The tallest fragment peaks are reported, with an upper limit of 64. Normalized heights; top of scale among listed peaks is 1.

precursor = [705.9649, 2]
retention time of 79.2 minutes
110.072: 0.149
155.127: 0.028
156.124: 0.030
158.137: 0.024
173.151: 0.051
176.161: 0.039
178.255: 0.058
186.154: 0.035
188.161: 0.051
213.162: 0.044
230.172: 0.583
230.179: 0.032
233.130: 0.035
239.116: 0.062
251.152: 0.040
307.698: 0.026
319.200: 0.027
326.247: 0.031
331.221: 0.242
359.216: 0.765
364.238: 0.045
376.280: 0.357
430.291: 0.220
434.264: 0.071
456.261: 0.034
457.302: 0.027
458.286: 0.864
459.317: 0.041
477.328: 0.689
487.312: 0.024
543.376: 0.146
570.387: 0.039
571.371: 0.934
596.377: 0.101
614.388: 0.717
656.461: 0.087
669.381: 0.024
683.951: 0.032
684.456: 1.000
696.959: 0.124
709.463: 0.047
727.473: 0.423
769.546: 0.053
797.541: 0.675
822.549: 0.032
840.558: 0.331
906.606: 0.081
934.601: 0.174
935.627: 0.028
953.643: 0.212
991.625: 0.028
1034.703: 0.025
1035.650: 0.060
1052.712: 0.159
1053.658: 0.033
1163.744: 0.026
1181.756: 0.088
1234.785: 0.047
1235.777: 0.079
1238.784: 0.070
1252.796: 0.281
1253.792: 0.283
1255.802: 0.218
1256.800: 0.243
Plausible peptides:
  [TMT6plex]-EVILLHTK[TMT6plex] | high, 99%
Mods: a TMT 6/10/11-plex tag on the N-terminus and a TMT 6/10/11-plex tag on K8
Calculated monoisotopic mass: 1409.9012 Da
Bonds covered: 7 of 7
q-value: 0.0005
Source protein: Oligopeptide/dipeptide ABC transporter, ATPase subunit (Dhaf_3018, B8FZY0)
Protein positions: 116-123
Organism: Desulfitobacterium hafniense
Order taken from the database: none
Ions assigned:
  376.280 y1 +K[TMT6plex]
  477.328 y2 +T
  614.388 y3 +H
  727.473 y4 +L
  364.238 y4^2
  840.558 y5 +L
  953.643 y6 +I
  1052.712 y7 +V
  359.216 b1 +[TMT6plex]-E
  458.286 b2 +V
  571.371 b3 +I
  684.456 b4 +L
  797.541 b5 +L
  934.601 b6 +H
  1035.650 b7 +T
  459.317 y2-18
  596.377 y3-18
  709.463 y4-18
  822.549 y5-18
  935.627 y6-18
  1034.703 y7-18
  331.221 a1
  430.291 a2
  543.376 a3
  656.461 a4
  769.546 a5
  906.606 a6
  696.959 precursor-18^2
  213.162 internal VI
  239.116 internal HT
  251.152 internal LH
  326.247 internal VIL
  110.072 immonium H
  230.172 tag ion

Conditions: Organism(s): Desulfitobacterium hafniense DCB-2. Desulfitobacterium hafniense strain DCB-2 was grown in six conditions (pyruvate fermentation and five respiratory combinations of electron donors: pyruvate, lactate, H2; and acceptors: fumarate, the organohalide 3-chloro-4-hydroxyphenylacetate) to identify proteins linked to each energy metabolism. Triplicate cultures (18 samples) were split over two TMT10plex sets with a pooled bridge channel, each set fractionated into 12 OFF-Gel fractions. The peptides come from proteins digested with trypsin. These are HCD spectra acquired on Orbitrap Fusion Lumos.